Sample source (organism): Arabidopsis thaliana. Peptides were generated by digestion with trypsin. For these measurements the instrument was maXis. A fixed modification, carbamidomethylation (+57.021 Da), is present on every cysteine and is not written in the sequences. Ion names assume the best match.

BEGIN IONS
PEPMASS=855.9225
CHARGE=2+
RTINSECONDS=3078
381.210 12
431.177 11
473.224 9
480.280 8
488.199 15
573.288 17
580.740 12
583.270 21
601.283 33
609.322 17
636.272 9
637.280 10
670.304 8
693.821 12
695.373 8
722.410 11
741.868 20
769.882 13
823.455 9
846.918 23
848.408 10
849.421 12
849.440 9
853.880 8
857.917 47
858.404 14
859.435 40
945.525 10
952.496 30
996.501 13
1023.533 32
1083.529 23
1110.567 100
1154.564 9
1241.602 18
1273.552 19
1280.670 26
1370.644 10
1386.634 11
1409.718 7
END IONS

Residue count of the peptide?
It contains 16 residues.

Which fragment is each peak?
480.280 y4; 609.322 y5; 722.410 y6; 823.455 y7; 952.496 y8; 1023.533 y9; 1110.567 y10; 1280.670 y12; 1409.718 y13; 769.882 y14++; 431.177 b4; 488.199 b5; 601.283 b6; 583.270 b6-H2O; 670.304 b7-H2O; 573.288 a6; 846.918 parent-H2O++; 473.224 int ETIE

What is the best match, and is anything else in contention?
ATEEGISAETIEAYVK (99%)

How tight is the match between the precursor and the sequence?
The calculated m/z equals 855.9253; accordingly, the error equals -3.2 ppm.